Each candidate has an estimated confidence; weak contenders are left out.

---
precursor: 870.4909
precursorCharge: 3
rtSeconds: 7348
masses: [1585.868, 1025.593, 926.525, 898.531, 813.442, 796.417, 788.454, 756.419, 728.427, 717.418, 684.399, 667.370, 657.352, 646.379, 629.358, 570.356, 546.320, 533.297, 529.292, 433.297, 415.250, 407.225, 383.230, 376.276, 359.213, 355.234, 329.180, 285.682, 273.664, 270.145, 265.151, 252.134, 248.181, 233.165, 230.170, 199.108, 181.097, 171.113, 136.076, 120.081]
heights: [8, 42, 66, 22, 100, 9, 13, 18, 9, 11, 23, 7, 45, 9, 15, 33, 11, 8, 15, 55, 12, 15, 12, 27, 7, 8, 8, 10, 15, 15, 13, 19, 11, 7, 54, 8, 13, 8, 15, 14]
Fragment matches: 813.44 b6; 926.53 b7; 433.30 y2; 230.17 cleaved tag; 657.35 b4; 1025.59 b8; 570.36 y3; 376.28 y1; 684.40 y4; 898.53 a7; 252.13 PTA-H2O internal; 756.42 b5; 529.29 b3; 407.23 y5 2+; 629.36 a4; 270.15 PTA internal; 120.08 F immonium; 181.10 PT-H2O internal; 383.23 PTAL internal; 415.25 b2; 285.68 y3 2+; 728.43 a5; 796.42 b6-NH3; 199.11 PT internal; 171.11 GI internal; 667.37 y4-NH3
Best hit: [TMT6plex]-GQNQVGIVPTALEFLENHGK[TMT6plex], secure, 99%
Elemental formula: C111[13C]8H191N29[15N]2O34
Calculated monoisotopic mass: 2608.4379 Da
Precursor error: +5.0 ppm
Explained intensity: 82%
Backbone bonds with an ion: 12 of 19
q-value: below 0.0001
Taxon: Mus musculus
Order not shown by the fragments: G1-Q2, P9-L15

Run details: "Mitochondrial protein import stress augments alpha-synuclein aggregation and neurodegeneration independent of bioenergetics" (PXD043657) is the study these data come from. Sample source (organism): Mus musculus. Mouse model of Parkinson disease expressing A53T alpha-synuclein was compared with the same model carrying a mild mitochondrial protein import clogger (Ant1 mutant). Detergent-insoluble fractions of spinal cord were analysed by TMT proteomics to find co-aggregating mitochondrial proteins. The sample: material: spinal cord, Triton X-100 insoluble fraction; extract: 0.5% Triton X-100 insoluble fraction. The protease used was trypsin. The measurements were made on Orbitrap Fusion Lumos.